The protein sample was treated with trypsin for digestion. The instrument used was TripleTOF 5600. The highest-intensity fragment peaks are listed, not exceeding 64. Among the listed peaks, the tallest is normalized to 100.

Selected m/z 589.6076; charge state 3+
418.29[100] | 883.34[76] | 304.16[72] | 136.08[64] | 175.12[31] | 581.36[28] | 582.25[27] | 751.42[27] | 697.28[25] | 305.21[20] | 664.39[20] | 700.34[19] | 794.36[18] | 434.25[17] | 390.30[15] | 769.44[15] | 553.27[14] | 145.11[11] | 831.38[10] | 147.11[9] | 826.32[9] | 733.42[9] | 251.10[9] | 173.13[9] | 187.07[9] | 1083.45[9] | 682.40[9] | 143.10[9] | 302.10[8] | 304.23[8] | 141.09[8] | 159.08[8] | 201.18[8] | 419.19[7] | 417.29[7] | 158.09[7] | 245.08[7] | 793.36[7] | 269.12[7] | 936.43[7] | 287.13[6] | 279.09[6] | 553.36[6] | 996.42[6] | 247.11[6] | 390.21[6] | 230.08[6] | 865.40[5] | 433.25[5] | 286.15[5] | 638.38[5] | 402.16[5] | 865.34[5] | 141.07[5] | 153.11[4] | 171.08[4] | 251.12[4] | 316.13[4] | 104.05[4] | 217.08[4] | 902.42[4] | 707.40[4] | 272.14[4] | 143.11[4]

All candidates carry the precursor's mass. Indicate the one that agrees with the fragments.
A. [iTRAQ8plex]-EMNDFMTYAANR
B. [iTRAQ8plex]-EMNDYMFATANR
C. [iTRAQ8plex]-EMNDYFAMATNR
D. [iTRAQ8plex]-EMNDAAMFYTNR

D; [iTRAQ8plex]-EMNDAAMFYTNR. Tally of matched b and y ions: 3 for A, 3 for B, 4 for C and 10 for D.

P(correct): 99%
Annotation: 136.08 (imm Y) | 175.12 (y1+) | 700.34 (y5+) | 794.36 (b4+) | 434.25 (b1+) | 553.27 (y4+) | 831.38 (y6+) | 158.09 (y1-NH3+) | 936.43 (b6+) | 390.21 (y3+) | 865.40 (b5+) | 104.05 (imm M) | 902.42 (y7+) | 272.14 (y2-NH3+)